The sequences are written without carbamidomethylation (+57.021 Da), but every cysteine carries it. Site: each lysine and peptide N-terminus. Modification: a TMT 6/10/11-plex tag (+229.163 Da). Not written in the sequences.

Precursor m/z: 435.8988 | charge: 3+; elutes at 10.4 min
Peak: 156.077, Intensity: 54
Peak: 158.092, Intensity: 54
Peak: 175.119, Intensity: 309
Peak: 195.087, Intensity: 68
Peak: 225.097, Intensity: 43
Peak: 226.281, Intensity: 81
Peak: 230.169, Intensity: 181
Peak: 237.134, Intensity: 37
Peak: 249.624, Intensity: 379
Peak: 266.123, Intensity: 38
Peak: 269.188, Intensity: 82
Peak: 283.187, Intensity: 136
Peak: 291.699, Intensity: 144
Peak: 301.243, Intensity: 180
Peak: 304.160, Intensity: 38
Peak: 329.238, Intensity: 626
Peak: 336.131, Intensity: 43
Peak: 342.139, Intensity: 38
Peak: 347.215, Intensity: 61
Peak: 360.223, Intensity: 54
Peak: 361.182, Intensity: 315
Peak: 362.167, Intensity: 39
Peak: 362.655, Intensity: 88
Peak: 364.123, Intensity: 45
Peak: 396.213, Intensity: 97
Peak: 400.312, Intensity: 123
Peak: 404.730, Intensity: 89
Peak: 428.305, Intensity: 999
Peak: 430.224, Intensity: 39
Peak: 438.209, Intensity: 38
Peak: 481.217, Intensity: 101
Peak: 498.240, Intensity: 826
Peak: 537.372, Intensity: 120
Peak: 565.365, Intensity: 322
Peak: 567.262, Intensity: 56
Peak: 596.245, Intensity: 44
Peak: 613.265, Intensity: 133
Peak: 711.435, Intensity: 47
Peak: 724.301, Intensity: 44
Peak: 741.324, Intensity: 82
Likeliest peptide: VVHQN(deam)HGER - secure
Formula: C52[13C]4H89N18[15N]O17 | Calculated monoisotopic mass: 1304.6788 Da | Error: -3.3 ppm | Cleavages seen: 8 of 8 | Protein: Unconventional myosin-Ic (MYO1C, O00159) | Position in protein: 227-235
Fragment ions: 175.119 (y1); 304.160 (y2); 361.182 (y3); 498.240 (y4); 249.624 (y4++); 613.265 (y5); 741.324 (y6); 329.238 (b1); 428.305 (b2); 565.365 (b3); 283.187 (b3++); 347.215 (b4++); 404.730 (b5++); 158.092 (y1-NH3); 481.217 (y4-NH3); 596.245 (y5-NH3); 724.301 (y6-NH3); 362.655 (y6-NH3++); 396.213 (b5-NH3++); 301.243 (a1); 400.312 (a2); 537.372 (a3); 430.224 (parent-NH3+++); 195.087 (int. HG); 237.134 (int. VH); 266.123 (int. HQ); 230.169 (tag ion)

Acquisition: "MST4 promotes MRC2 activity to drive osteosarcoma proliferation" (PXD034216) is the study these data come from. The sample was prepared from Homo sapiens. Recorded for this sample: strain: SaOS-2; material: osteosarcoma cells; tmt mix: MST4 overexpression and empty vector control, three replicates each. The proteins had been digested by trypsin. The mass spectrometer used was Orbitrap Fusion, with HCD as the fragmentation method.